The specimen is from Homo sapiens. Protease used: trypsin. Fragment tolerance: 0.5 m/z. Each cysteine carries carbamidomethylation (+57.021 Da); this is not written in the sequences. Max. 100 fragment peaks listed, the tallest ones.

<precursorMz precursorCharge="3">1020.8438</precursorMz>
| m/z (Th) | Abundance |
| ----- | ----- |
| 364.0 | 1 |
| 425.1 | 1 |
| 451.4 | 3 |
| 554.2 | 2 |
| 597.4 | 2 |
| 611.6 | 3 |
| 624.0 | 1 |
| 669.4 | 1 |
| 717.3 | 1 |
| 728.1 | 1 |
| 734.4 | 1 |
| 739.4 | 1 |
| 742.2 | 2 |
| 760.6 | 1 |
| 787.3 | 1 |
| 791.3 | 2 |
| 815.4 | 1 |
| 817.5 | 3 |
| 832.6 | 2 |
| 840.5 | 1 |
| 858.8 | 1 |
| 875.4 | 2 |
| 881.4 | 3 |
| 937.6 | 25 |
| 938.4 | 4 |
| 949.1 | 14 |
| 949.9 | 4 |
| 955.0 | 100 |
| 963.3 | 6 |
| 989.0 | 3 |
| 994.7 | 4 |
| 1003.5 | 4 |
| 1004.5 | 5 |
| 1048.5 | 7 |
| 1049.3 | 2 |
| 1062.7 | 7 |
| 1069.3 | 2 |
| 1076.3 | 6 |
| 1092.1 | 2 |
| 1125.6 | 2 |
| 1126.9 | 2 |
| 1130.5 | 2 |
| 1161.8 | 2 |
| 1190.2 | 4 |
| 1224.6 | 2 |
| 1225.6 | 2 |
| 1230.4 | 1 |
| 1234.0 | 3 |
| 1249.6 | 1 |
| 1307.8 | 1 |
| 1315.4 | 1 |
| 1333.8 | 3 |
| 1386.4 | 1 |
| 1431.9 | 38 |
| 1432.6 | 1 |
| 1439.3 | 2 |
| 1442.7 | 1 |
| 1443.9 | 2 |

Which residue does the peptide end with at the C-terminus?
R = arginine.

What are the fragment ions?
y8 937.6, y13++ 817.5, y14++ +Q 881.4, y16++ +LL 994.7, y17++ +Y 1076.3, y18++ +V 1125.6, y19++ +E 1190.2, y22++ +SLS 1333.8, y24++ +PV 1431.9, y24+++ 955.0, b17++ 989.0, b18++ +F 1062.7, b20++ +PT 1161.8, b21++ +Q 1225.6, y24-H2O+++ 949.1, y8 13C 938.4

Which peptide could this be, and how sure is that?
VVPVSLSEVYLLQCNM[+15.9949]KFPTQSSFDR - 0.99